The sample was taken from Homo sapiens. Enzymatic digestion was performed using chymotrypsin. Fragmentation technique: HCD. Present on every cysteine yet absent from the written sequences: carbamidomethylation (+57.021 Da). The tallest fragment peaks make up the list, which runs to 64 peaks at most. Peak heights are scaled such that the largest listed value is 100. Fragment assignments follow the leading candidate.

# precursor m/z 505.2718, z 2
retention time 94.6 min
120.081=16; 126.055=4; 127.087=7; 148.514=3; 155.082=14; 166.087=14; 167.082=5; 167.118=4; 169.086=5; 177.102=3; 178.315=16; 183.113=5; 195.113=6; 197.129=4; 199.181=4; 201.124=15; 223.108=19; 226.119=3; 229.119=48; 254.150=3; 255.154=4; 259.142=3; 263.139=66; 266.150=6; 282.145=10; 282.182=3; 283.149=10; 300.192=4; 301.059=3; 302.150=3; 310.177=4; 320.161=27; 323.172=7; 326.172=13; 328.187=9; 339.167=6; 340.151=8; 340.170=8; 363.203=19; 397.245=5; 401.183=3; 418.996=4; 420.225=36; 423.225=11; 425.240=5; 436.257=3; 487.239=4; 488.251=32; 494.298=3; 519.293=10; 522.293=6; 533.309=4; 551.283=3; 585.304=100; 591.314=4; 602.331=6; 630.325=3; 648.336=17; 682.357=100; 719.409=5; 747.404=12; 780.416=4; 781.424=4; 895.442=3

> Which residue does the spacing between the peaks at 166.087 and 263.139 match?
The gap amounts to 97.052; the matching residue is proline (P) at residue mass 97.053.

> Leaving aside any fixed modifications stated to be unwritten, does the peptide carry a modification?
No, nothing to report.

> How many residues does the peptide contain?
It contains 10 residues.

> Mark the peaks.
mz,ion
120.081,Imm-F
127.087,internal GP-28
155.082,internal GP
166.087,y1
167.118,internal PP-28
195.113,internal PP
197.129,internal VP
201.124,a2
226.119,internal PAG
229.119,b2
263.139,y2
266.150,internal PPA
300.192,a3
302.150,y3-18
310.177,b3-18
320.161,y3
323.172,internal PPAG
328.187,b3
363.203,internal PPPA
397.245,a4
420.225,internal PPPAG
425.240,b4
488.251,y5
494.298,a5
522.293,b5
585.304,y6
682.357,y7
719.409,a8
747.404,b8
781.424,y8

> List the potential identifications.
* LDVPPPAGPF, probability 99%